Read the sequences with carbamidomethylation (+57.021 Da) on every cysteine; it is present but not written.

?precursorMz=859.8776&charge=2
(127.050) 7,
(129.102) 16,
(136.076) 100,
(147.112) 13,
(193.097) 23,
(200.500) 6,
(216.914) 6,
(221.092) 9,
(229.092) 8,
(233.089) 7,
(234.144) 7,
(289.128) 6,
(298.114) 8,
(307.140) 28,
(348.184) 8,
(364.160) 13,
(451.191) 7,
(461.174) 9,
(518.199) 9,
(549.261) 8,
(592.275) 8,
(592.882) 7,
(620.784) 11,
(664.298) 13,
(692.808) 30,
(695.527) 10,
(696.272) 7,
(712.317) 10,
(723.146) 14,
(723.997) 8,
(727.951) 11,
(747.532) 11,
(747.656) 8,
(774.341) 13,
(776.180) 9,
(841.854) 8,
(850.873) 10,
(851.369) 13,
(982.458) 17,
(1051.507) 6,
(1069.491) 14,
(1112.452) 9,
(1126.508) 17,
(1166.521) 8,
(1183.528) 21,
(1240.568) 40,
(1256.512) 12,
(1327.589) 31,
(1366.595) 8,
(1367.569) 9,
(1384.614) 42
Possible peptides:
* GGGYGSGGGSGGRYGSGGGSK [99%]
Modifications: none; Elemental formula: C68H103N25O28; Calculated monoisotopic mass: 1717.7404 Da; Mass error: +0.1 ppm; Protein match: Keratin, type II cytoskeletal 2 epidermal (KRT2, P35908); Residues: 560-580; Precursor neutral mass: 1717.741 Da; Residues whose order the peaks leave open: G11-R13, G15-G17
Peak annotations: 129.10 (y1-H2O), 136.08 (Imm-Y), 147.11 (y1), 193.10 (GY-CO internal), 221.09 (GY internal), 234.14 (y2), 348.18 (y4), 461.17 (b6-H2O), 518.20 (b7-H2O), 549.26 (y7), 592.28 (y14²⁺), 620.78 (y15²⁺), 664.30 (y16²⁺), 692.81 (y17²⁺), 712.32 (y8), 774.34 (y18²⁺), 850.87 (parent-H2O²⁺), 851.37 (parent-NH3²⁺), 982.46 (y11), 1069.49 (y12), 1126.51 (y13), 1166.52 (y14-NH3), 1183.53 (y14), 1240.57 (y15), 1327.59 (y16), 1366.60 (y17-H2O), 1367.57 (y17-NH3), 1384.61 (y17)

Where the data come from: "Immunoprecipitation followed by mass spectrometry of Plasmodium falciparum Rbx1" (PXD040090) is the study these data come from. Species of origin: Plasmodium falciparum 3D7. Protein digestion was performed with trypsin. Fragmentation: HCD; instrument: Q Exactive HF.